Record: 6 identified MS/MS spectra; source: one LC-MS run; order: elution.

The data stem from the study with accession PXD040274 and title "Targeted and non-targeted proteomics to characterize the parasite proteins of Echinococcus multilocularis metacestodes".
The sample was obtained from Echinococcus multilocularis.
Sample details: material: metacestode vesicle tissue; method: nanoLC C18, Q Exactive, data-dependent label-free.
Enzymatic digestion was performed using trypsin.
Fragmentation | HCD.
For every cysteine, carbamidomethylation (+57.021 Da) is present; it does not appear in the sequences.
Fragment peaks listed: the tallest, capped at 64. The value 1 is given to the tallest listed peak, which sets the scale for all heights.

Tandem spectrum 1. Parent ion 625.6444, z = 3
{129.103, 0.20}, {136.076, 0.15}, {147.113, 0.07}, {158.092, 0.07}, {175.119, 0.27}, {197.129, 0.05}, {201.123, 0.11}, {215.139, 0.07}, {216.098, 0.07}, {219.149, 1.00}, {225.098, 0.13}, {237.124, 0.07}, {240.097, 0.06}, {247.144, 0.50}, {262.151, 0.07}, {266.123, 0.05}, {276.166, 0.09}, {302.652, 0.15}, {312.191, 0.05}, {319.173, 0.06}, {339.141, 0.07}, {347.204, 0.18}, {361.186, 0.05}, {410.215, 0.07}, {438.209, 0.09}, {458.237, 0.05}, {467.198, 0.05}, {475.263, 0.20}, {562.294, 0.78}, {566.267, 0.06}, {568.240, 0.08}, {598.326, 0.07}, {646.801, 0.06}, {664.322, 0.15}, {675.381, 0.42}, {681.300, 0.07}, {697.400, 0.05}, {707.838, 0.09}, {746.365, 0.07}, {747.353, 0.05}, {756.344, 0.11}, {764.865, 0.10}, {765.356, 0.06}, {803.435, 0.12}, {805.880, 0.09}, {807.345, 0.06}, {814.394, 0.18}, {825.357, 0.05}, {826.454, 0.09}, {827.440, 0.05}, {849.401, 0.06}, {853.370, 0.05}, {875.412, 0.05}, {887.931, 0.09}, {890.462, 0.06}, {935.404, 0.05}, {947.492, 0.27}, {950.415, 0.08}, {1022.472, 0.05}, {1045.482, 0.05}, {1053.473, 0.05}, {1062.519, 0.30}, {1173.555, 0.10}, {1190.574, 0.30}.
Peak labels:
m/z 158.09: y1-NH3
m/z 175.12: y1
m/z 201.12: int(LS)
m/z 216.10: int(SQ)
m/z 219.15: a2
m/z 225.10: int(SH)
m/z 247.14: b2
m/z 266.12: int(HQ)
m/z 276.17: y2
m/z 339.14: int(NSH)
m/z 347.20: y3
m/z 361.19: int(FVN)
m/z 438.21: int(VNSH)
m/z 458.24: y4-NH3
m/z 467.20: int(NSHQ)
m/z 475.26: y4
m/z 562.29: y5
m/z 664.32: y12++
m/z 675.38: y6
m/z 707.84: y13++
m/z 756.34: y14-NH3++
m/z 764.87: y14++
m/z 803.44: y7
m/z 805.88: y15-NH3++
m/z 814.39: y15++
m/z 887.93: y16++
m/z 890.46: y8
m/z 947.49: y9
m/z 1045.48: y10-NH3
m/z 1053.47: b10-H2O
m/z 1062.52: y10
m/z 1173.56: y11-NH3
m/z 1190.57: y11
Best match: VFVNSHQDGSQLSQATR isolated at M+1
Probability correct: 99%

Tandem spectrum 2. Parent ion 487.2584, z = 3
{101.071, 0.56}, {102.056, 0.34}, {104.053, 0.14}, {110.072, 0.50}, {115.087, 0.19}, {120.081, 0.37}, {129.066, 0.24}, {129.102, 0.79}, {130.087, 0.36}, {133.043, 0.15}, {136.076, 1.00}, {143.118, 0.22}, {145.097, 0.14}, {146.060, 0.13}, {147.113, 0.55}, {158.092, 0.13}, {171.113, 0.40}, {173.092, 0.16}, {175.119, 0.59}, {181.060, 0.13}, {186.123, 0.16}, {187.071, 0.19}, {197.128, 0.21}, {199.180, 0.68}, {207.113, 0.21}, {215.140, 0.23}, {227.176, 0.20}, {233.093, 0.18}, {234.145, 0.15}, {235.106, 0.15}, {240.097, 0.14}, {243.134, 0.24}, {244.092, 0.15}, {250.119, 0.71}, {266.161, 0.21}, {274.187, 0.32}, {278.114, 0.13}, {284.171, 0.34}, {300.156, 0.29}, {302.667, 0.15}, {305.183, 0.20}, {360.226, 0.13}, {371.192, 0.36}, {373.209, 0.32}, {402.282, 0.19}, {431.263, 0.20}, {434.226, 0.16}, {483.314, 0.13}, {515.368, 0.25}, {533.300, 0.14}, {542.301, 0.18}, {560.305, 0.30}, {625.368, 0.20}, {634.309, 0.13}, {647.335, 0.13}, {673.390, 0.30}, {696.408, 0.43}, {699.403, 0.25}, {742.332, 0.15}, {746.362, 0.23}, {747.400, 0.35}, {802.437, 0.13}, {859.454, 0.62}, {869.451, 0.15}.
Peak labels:
m/z 101.07: immonium Q
m/z 102.06: immonium E
m/z 129.10: y1-H2O
m/z 130.09: y1-NH3
m/z 147.11: y1
m/z 215.14: a2
m/z 234.15: y2
m/z 243.13: b2
m/z 305.18: y3
m/z 371.19: b3
m/z 434.23: y4
m/z 533.30: y5
m/z 647.34: y6
Best match: LEQLQQANVEASK isolated at M+2
Probability correct: 85%

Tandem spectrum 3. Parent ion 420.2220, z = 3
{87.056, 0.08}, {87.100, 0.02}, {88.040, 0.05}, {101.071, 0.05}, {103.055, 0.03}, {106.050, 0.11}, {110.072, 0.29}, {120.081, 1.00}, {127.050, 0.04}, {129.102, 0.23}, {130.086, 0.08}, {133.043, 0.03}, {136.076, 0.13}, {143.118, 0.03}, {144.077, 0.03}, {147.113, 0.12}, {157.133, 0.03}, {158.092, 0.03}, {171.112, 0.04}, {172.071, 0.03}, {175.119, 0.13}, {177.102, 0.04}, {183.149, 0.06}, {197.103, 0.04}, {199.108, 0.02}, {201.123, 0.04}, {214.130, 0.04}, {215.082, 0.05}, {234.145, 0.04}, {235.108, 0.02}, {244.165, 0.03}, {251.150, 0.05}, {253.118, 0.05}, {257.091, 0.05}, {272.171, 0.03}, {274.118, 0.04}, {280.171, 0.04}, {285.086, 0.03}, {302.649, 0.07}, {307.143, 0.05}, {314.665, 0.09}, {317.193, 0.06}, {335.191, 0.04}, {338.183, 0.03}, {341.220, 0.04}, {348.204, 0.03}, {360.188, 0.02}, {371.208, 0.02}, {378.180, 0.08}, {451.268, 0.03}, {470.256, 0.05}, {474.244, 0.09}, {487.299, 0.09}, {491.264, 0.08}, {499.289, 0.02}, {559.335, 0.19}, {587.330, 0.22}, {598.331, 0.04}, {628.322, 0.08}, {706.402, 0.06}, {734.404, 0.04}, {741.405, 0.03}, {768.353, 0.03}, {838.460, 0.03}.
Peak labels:
m/z 87.06: a1
m/z 110.07: immonium H
m/z 120.08: immonium F
m/z 129.10: y1-H2O
m/z 130.09: y1-NH3
m/z 133.04: immonium C(cam)
m/z 144.08: a2
m/z 147.11: y1
m/z 171.11: int(TP-CO)
m/z 172.07: b2
m/z 199.11: int(TP)
m/z 251.15: int(LH)
m/z 307.14: y2
m/z 314.67: y5++
m/z 348.20: int(PLH)
m/z 371.21: y6++
m/z 378.18: y3
m/z 470.26: y8++
m/z 491.26: y4
m/z 628.32: y5
m/z 741.41: y6
m/z 838.46: y7
Best match: NGFTPLHIACK isolated at M+1
Probability correct: 90%

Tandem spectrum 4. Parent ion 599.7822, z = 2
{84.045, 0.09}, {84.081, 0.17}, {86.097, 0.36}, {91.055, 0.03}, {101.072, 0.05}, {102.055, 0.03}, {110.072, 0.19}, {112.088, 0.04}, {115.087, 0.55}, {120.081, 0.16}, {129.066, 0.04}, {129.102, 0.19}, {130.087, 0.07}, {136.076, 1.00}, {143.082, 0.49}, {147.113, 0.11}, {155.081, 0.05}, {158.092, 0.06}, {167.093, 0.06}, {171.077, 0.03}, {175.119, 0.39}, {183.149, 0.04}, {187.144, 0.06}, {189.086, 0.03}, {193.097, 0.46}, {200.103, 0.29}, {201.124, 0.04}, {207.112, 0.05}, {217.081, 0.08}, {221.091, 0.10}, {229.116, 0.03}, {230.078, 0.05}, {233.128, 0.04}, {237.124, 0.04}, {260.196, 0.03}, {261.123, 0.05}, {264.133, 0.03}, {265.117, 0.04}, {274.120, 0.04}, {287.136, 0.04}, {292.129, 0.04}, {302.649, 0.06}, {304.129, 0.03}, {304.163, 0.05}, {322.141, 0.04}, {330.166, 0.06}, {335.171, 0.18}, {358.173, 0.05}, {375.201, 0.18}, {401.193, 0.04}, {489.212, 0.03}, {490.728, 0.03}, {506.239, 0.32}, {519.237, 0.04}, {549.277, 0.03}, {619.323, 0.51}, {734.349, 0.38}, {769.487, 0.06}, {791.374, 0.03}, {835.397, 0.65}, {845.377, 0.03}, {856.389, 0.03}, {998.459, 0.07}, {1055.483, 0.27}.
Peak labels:
m/z 84.05: immonium E-H2O
m/z 86.10: immonium L/I
m/z 101.07: int(AG-CO)
m/z 102.06: immonium E
m/z 112.09: immonium R-NH3
m/z 115.09: a2
m/z 129.07: int(AG)
m/z 136.08: immonium Y
m/z 143.08: b2
m/z 158.09: y1-NH3
m/z 175.12: y1
m/z 189.09: int(TD-CO)
m/z 193.10: int(GY-CO)
m/z 200.10: b3
m/z 201.12: int(DL-CO)
m/z 217.08: int(TD)
m/z 221.09: int(GY)
m/z 229.12: int(DL)
m/z 237.12: int(YT-CO)
m/z 265.12: int(YT)
m/z 287.14: y2-NH3
m/z 292.13: int(AGY)
m/z 304.13: int(GYT-H2O)
m/z 304.16: y2
m/z 322.14: int(GYT)
m/z 330.17: int(TDL)
m/z 358.17: y3-NH3
m/z 375.20: y3
m/z 489.21: y4-NH3
m/z 490.73: y8-H2O++
m/z 506.24: y4
m/z 519.24: y9-H2O++
m/z 619.32: y5
m/z 734.35: y6
m/z 835.40: y7
m/z 998.46: y8
m/z 1055.48: y9
Best match: AAGYTDLMAER isolated at M+1
Probability correct: 99%

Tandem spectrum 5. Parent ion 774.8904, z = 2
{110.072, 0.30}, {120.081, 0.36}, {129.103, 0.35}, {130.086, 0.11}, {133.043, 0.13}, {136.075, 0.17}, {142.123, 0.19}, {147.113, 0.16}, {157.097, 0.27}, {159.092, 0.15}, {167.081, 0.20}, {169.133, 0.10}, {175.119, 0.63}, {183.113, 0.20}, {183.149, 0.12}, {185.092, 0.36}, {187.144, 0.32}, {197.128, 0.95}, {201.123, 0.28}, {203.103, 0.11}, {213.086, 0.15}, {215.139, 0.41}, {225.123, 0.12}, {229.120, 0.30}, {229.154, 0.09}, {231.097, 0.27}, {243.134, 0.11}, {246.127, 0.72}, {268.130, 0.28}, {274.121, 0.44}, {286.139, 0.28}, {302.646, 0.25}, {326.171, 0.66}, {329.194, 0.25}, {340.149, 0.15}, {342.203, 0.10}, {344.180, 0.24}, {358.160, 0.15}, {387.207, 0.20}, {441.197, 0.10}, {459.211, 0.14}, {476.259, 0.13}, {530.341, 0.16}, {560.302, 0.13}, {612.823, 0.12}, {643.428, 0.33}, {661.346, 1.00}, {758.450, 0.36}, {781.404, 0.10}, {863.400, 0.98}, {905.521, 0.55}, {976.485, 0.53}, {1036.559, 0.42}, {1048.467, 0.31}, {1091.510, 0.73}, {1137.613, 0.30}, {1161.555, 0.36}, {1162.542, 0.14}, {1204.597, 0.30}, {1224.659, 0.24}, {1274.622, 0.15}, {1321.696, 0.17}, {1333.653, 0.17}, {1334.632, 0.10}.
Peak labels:
m/z 120.08: immonium F
m/z 175.12: y1
m/z 183.11: int(LS-H2O)
m/z 187.14: a2
m/z 197.13: b2-H2O
m/z 201.12: int(LS)
m/z 203.10: int(TE-CO)
m/z 213.09: int(TE-H2O)
m/z 215.14: b2
m/z 225.12: int(EL-H2O)
m/z 229.12: int(LD)
m/z 231.10: int(TE)
m/z 243.13: int(EL)
m/z 326.17: b3-H2O
m/z 329.19: y3
m/z 340.15: int(ELD-H2O)
m/z 342.20: int(LDL)
m/z 344.18: b3
m/z 358.16: int(ELD)
m/z 459.21: int(TELD)
m/z 476.26: y4
m/z 661.35: y6
m/z 863.40: y8
m/z 976.49: y9
m/z 1091.51: y10
m/z 1204.60: y11
Best match: LTELDLSDNAFGPR isolated at M+1
Probability correct: 99%

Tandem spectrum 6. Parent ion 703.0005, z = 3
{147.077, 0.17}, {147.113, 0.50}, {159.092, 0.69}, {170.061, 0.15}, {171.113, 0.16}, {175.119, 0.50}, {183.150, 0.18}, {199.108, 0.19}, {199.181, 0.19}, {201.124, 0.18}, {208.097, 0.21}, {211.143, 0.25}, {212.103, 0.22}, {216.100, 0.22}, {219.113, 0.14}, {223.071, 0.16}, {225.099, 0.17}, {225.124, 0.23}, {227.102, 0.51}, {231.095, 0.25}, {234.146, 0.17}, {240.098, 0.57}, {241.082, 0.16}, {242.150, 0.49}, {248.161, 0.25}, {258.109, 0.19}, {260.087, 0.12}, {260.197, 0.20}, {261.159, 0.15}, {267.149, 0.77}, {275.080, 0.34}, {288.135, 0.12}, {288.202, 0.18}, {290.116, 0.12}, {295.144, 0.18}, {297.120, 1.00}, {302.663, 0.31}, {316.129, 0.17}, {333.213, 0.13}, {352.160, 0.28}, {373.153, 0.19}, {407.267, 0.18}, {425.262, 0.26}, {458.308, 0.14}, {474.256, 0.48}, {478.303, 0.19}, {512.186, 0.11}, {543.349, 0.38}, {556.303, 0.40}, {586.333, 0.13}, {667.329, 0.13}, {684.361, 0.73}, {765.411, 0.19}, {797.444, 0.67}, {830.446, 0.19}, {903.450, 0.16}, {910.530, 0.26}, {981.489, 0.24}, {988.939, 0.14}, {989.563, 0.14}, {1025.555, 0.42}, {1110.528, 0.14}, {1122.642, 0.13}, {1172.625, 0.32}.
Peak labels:
m/z 175.12: y1
m/z 240.10: b2-H2O
m/z 241.08: b2-NH3
m/z 258.11: b2
m/z 288.20: y2
m/z 290.12: int(GMT)
m/z 297.12: b3-H2O
m/z 425.26: y3
m/z 556.30: y4
m/z 667.33: y5-NH3
m/z 684.36: y5
m/z 797.44: y6
m/z 910.53: y7
m/z 1025.56: y8
m/z 1172.63: y9
Best match: EQGMTEEQFDIIQMHIR isolated at M+2
Probability correct: 99%